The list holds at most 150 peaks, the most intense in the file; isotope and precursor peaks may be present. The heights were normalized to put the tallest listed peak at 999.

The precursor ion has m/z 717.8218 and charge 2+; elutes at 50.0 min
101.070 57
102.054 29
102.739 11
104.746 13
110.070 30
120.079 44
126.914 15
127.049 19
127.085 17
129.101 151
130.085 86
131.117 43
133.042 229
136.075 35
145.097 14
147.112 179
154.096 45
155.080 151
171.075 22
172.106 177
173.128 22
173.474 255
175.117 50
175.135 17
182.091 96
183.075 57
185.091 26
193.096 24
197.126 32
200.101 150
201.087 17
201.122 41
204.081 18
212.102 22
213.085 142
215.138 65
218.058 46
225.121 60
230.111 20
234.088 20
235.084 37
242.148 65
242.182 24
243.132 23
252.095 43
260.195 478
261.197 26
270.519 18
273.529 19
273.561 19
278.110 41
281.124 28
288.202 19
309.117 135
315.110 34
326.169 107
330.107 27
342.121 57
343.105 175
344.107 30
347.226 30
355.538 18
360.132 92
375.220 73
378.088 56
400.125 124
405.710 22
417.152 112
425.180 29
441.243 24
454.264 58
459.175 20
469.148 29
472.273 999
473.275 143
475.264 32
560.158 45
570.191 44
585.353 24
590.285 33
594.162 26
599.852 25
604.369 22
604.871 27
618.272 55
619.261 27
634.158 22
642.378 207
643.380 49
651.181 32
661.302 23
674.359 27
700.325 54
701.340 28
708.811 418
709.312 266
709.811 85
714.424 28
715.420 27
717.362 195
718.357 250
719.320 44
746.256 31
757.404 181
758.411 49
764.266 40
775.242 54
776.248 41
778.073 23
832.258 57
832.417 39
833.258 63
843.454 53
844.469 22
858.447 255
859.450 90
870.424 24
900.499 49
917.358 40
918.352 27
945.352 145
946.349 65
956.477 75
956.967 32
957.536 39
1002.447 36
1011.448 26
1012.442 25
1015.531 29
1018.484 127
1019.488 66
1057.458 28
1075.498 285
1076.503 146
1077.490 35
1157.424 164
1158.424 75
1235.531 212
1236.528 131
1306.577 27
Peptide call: QAC[+57.0215]GC[+57.0215]TDGLPDLK [99%]
Modified residues: carbamidomethylation on C3 and carbamidomethylation on C5; Formula: C57H95N17O22S2; Share of listed intensity explained: 68%; Bond coverage: 12 of 12; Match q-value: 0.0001; Observed mass: 1433.629 Da; Order taken from the database: none
Ion assignments: y4 472.273; y2 260.195; precursor-H2O++ 708.811; y10 1075.498; precursor-H2O++ isotope 709.312; y8 858.447; immonium C(cam) 133.042; y11 1235.531; y6 642.378; y7 757.404; y1 147.112; a2 172.106; b3-NH3 343.105; b11-H2O 1157.424; y1-H2O 129.101; b2 200.101; y10 isotope 1076.503; b9-H2O 945.352; y4 isotope 473.275; int(PD) 213.085; y11 isotope 1236.528; y9 1018.484; b4-NH3 400.125; b4 417.152; int(LPD) 326.169; b2-H2O 182.091; b3 360.132; y8 isotope 859.450; y1-NH3 130.085; precursor-H2O++ 2nd isotope 709.811; b11-H2O isotope 1158.424; y3 375.220; y9 isotope 1019.488; b9-H2O isotope 946.349; b8-NH3 833.258; y4-H2O 454.264; b2-NH3 183.075; a1 101.070; b8-H2O 832.258; b3-H2O 342.121; int(C[+57.0215]GC[+57.0215]) 378.088; y11++ 618.272; b7-H2O 775.242; y6 isotope 643.380; y7 isotope 758.411; int(C[+57.0215]G) 218.058; b5-NH3 560.158; b7-H2O isotope 776.248; b3-NH3 isotope 344.107; y12 1306.577; int(PD-CO) 185.091; y2 isotope 261.197; y2-H2O 242.182; y5 585.353

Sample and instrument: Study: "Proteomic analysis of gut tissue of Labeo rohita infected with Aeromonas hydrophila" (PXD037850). In terms of species, the sample is from Labeo rohita. The sample: material: intestine tissue; treatment: vehicle (PBS injection); time: 48 hours post infection. Enzyme: trypsin. Fragmentation: HCD; instrument: Orbitrap Fusion.